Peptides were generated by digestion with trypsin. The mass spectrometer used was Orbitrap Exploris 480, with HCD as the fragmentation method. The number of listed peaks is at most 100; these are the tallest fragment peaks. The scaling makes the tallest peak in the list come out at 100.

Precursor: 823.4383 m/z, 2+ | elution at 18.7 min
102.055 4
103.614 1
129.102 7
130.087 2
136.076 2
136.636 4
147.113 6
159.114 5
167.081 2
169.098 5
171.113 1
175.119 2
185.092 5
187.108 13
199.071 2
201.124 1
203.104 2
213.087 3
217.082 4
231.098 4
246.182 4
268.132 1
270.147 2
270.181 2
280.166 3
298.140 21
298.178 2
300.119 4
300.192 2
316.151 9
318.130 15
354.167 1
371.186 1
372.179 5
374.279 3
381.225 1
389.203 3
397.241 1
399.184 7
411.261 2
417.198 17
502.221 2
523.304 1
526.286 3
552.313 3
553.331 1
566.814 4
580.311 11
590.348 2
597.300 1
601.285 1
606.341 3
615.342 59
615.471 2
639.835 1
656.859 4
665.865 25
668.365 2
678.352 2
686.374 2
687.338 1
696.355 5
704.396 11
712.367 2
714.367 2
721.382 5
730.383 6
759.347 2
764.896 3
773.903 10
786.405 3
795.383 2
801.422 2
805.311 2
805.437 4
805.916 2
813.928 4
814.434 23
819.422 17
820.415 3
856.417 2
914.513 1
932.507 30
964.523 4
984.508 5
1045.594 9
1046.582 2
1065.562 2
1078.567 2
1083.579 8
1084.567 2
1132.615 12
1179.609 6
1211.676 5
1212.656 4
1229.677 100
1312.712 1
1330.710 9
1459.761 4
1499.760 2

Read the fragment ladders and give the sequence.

Precursor at m/z 823.4383 and 2+, hence neutral mass 1644.862 Da.

Series: y; read from: C-terminus; start: water plus a proton (19.018):
y1 147.113: +128.095 = K
y2 246.182: +99.069 = V
y3 374.279: +128.097 = K
y5 590.348: +216.069 = a gap that fits D + T, or E + S (order open)
y6 704.396: +114.048 = N
y7 819.422: +115.026 = D
y8 932.507: +113.085 = L/I
y9 1045.594: +113.087 = L/I
y10 1132.615: +87.021 = S
y11 1229.677: +97.062 = P
y12 1330.710: +101.033 = T
y13 1459.761: +129.051 = E
Beyond the last y ion, up to the whole peptide (MH+): 186.11 = a gap that fits S + V (order open)

b ions read from the N-terminal end; the starting point is a proton (1.007):
b2 187.108: +186.101 = a gap that fits S + V (order open)
b3 316.151: +129.043 = E
b4 417.198: +101.047 = T
b6 601.285: +184.087 = a gap that fits P + S (order open)
b7 714.367: +113.082 = L/I
b? 1499.760: +785.393 = an unread stretch
Gap between the last b ion and the whole peptide (MH+, less water): 128.10 = K

Combined: [186.101 Da]ETPSLLDN[216.069 Da]KVK. These steps give only the mass of each gap. Mass does not tell L from I, so L stands for either.

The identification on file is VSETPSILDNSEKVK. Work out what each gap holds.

186.101: VS, 186.100 by calculation
216.069: SE, 216.075 by calculation
The whole peptide comes to 1644.857 Da, against 1644.862 measured.

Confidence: very strong
Peaks accounted for:
102.055 immonium E
129.102 y1-H2O
130.087 y1-NH3
147.113 y1
159.114 a2
167.081 int. PS-H2O
169.098 b2-H2O
185.092 int. PS
187.108 b2
199.071 int. SE-H2O
201.124 int. SI
203.104 int. ET-CO
213.087 int. ET-H2O
217.082 int. SE
231.098 int. ET
246.182 y2
280.166 int. PSI-H2O
298.140 b3-H2O
298.178 int. PSI
300.119 int. SET-H2O
316.151 b3
318.130 int. SET
374.279 y3
389.203 a4
399.184 b4-H2O
411.261 int. PSIL
417.198 b4
523.304 y9 2+
526.286 int. PSILD
566.814 y10 2+
590.348 y5
601.285 b6
606.341 y11-H2O 2+
615.342 y11 2+
656.859 y12-H2O 2+
665.865 y12 2+
686.374 a7
696.355 b7-H2O
704.396 y6
714.367 b7
721.382 y13-H2O 2+
730.383 y13 2+
764.896 y14-H2O 2+
773.903 y14 2+
814.434 p-H2O 2+
819.422 y7
932.507 y8
1045.594 y9
1132.615 y10
1211.676 y11-H2O
1212.656 y11-NH3
1229.677 y11
1312.712 y12-H2O
1330.710 y12
1459.761 y13
1499.760 b14